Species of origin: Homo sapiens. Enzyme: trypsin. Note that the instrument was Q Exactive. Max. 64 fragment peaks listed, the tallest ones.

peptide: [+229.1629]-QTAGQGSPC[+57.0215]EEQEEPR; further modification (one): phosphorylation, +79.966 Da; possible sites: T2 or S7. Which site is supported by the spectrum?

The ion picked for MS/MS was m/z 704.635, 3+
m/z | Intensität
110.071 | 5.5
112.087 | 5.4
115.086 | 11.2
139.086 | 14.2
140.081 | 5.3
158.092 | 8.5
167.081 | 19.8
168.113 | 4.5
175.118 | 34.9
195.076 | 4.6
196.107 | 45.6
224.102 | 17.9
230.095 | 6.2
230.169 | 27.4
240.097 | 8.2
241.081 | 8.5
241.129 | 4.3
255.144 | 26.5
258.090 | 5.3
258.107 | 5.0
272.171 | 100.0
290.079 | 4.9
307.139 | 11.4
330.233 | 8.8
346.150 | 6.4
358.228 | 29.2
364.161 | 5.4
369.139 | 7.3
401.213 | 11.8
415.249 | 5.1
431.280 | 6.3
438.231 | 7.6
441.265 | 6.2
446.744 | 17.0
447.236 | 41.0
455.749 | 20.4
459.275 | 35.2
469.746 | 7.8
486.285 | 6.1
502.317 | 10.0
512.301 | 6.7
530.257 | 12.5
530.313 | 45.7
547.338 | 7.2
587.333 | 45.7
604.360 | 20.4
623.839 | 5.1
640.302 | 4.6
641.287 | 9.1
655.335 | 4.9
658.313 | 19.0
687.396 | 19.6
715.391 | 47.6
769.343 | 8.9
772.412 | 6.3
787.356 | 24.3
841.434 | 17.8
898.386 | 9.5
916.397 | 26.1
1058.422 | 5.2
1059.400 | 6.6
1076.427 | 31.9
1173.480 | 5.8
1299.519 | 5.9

Evidence: b3 at 530.313, b4 at 587.333 and b5 at 715.391. Fits S7. Does not fit T2. [+229.1629]-QTAGQGS[+79.9663]PC[+57.0215]EEQEEPR, with S7 as the site.

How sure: very high
Marked peaks:
112.087 → imm. R-NH3
158.092 → y1-NH3
175.118 → y1
230.095 → internal-PC[+57.0215]-CO
230.169 → intact tag
240.097 → internal-EQ-H2O
255.144 → y2-NH3
258.090 → internal-PC[+57.0215]
258.107 → internal-EQ
272.171 → y2
290.079 → internal-C[+57.0215]E
330.233 → a1
358.228 → b1
401.213 → y3
431.280 → a2
441.265 → b2-H2O
459.275 → b2
502.317 → a3
512.301 → b3-H2O
530.257 → y4
530.313 → b3
587.333 → b4
640.302 → y5-H2O
641.287 → y5-NH3
658.313 → y5
687.396 → a5
715.391 → b5
769.343 → y6-H2O
772.412 → b6
787.356 → y6
841.434 → b7-H3PO4
898.386 → y7-H2O
916.397 → y7
1058.422 → y8-H2O
1059.400 → y8-NH3
1076.427 → y8
1173.480 → y9
1299.519 → y11-H3PO4